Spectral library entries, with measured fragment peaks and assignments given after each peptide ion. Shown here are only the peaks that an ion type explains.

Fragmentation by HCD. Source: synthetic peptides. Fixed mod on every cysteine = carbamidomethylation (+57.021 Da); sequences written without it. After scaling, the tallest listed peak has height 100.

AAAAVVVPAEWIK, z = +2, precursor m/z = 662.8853
115.087	1	a2
143.082	6	b2
147.113	3	y1
169.097	3	internal PA
171.114	1	internal AV
197.128	1	internal VP
214.119	23	b3
242.150	4	internal AAV
257.161	9	a4
260.196	2	y2
268.166	1	internal VPA
270.181	2	internal AVV
285.156	51	b4
313.187	13	internal AAAV
341.219	5	internal AAVV
356.229	22	a5
369.250	1	internal AVVV
384.224	70	b5
446.277	2	y3
455.298	6	a6
483.293	47	b6
520.811	2	y9(2+)
554.366	3	a7
556.329	2	y10(2+)
575.318	1	y4
582.361	25	b7
591.847	2	y11(2+)
646.353	1	y5
653.883	3	parent-H2O(2+)
743.409	74	y6
842.478	58	y7
941.546	100	y8
1040.615	32	y9
1111.651	8	y10
1178.661	1	b12
1182.690	2	y11
Conf.: very high

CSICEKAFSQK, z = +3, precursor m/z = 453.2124
120.080	5	Imm-F
129.102	21	y1-H2O
133.043	15	a1
147.113	8	y1
220.075	10	a2
248.070	11	b2
343.142	6	b3-H2O
354.705	6	y6(2+)
361.155	4	b3
362.202	5	y3
370.858	4	y9(3+)
419.228	8	y7(2+)
425.185	5	b7(2+)
447.210	100	parent-H2O(3+)
499.242	53	y8(2+)
509.273	11	y4
547.279	7	y9-NH3(2+)
555.784	71	y9(2+)
580.311	14	y5
599.300	58	y10(2+)
Conf.: very high

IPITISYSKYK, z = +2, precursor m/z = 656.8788
129.102	6	y1-H2O
147.113	4	y1
183.149	10	a2
211.144	17	b2
294.180	2	internal PIT-H2O
310.176	4	y2
312.192	3	internal PIT
324.228	5	b3
397.281	1	a4
407.265	3	b4-H2O
425.276	6	b4
495.268	1	y8(2+)
520.349	2	b5-H2O
525.303	2	y4
538.360	2	b5
551.811	6	y9(2+)
591.332	6	y10-H2O(2+)
600.337	100	y10(2+)
625.394	1	b6
647.879	10	parent-H2O(2+)
688.367	3	y5
775.398	14	y6
888.482	9	y7
971.519	1	y8-H2O
989.530	22	y8
1003.580	2	b9
1102.614	15	y9
1166.649	2	b10
1199.669	6	y10
Conf.: very high

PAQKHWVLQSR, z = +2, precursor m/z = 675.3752
141.102	1	a2
175.119	6	y1
262.151	6	y2
297.155	38	b3
328.195	3	internal AQK
390.210	8	y3
425.250	67	b4
463.246	4	y7(2+)
503.292	15	y4
527.301	6	y8(2+)
544.297	27	b5-H2O
562.308	9	b5
582.328	4	y9-H2O(2+)
582.822	9	y9-NH3(2+)
591.330	24	y9(2+)
602.367	17	y5
626.858	22	y10(2+)
666.364	45	parent-H2O(2+)
748.385	10	b6
788.437	41	y6
847.453	11	b7
925.499	100	y7
960.545	5	b8
1053.598	18	y8
1088.600	4	b9
Conf.: very high

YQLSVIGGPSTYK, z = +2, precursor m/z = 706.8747
136.076	26	Imm-Y
147.113	2	y1
242.150	2	internal QL
264.134	5	a2
275.103	12	b2-NH3
282.181	3	internal LSV-H2O
292.129	100	b2
300.192	2	internal LSV
310.176	4	y2
388.186	1	b3-NH3
393.213	1	y3-H2O
405.213	26	b3
411.223	4	y3
413.276	1	internal LSVI
474.235	7	b4-H2O
492.245	7	b4
561.314	2	y11(2+)
563.319	3	a5
573.303	16	b5-H2O
591.314	9	b5
595.309	5	y5
616.338	5	y12-H2O(2+)
625.343	3	y12(2+)
652.330	16	y6
676.403	1	a6
686.388	4	b6-H2O
697.871	5	parent-H2O(2+)
698.366	9	parent-NH3(2+)
704.398	5	b6
709.352	57	y7
743.409	2	b7-H2O
761.420	2	b7
822.436	55	y8
921.504	20	y9
990.525	1	y10-H2O
1008.536	49	y10
1103.605	2	y11-H2O
1121.620	67	y11
1232.647	1	y12-NH3
Conf.: very high